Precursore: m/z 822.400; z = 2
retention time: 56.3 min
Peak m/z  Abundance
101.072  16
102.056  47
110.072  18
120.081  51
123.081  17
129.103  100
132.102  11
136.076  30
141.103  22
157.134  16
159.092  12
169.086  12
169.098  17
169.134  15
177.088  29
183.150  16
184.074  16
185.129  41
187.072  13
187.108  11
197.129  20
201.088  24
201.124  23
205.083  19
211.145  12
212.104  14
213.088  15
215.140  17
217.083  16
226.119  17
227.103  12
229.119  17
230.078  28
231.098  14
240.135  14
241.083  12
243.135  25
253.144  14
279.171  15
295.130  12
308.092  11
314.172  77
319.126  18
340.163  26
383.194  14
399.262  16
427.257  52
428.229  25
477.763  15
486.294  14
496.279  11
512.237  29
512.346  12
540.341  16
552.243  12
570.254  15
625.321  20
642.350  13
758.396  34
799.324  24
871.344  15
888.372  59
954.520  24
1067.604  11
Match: LAELLSEPNQTENDA (99%)
Molecular formula: C68H110N18O29 | Backbone bonds with an ion: 7 of 14 | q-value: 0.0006 | Protein match: Somatostatin (Sst, P60041) | Position in protein: 53-67 | Taxon: Mus musculus | Order not fixed by the main ion series: L1-A2, S6-E7, P8-E12, D14-A15
Matched peaks: 101.072: imm. Q, 102.056: imm. E, 157.134: a2, 185.129: b2, 187.072: y2-H2O, 205.083: y2, 314.172: b3, 319.126: y3, 340.163: int. PNQ, 399.262: a4, 427.257: b4, 512.346: a5, 540.341: b5, 570.254: int. PNQTE, 871.344: y8-NH3, 888.372: y8

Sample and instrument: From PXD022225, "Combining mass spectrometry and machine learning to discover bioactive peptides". The sample was taken from Mus musculus. Sample details: material: brain; strain: C57BL/KS; genotype: Lepr db/+; health: lean control; time: age 15 weeks. Undigested sample; no protease applied. The method of fragmentation was HCD.